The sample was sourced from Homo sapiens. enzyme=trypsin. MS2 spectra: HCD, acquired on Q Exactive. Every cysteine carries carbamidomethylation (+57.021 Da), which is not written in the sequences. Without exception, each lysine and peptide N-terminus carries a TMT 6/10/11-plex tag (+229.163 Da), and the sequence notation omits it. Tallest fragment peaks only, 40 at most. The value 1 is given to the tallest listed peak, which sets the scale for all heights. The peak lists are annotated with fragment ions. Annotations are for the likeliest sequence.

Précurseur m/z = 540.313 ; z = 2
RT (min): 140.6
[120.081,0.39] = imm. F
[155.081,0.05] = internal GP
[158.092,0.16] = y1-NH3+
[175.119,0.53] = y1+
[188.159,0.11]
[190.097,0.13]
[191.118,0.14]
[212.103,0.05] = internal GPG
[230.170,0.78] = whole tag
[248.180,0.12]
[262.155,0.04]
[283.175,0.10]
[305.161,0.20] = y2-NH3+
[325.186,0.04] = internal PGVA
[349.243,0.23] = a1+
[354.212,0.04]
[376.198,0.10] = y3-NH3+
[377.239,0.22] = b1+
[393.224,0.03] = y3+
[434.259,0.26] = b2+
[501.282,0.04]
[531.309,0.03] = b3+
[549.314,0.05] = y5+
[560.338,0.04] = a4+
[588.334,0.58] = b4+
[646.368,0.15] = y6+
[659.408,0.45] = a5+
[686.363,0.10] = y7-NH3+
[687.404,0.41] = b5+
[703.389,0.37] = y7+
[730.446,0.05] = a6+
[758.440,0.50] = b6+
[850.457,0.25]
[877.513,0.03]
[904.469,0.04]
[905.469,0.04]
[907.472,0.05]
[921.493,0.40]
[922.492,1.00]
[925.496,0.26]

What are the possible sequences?
FGPGVAFR
Estimated probability: 99%

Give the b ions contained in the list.
b1, b2, b3, b4, b5 and b6.

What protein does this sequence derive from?
Keratin, type I cytoskeletal 19 (KRT19, P08727), residues 25 to 32.

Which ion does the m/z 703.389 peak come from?
m/z 703.389 is y7+: the last 7 residues (GPGVAFR), charge 1+.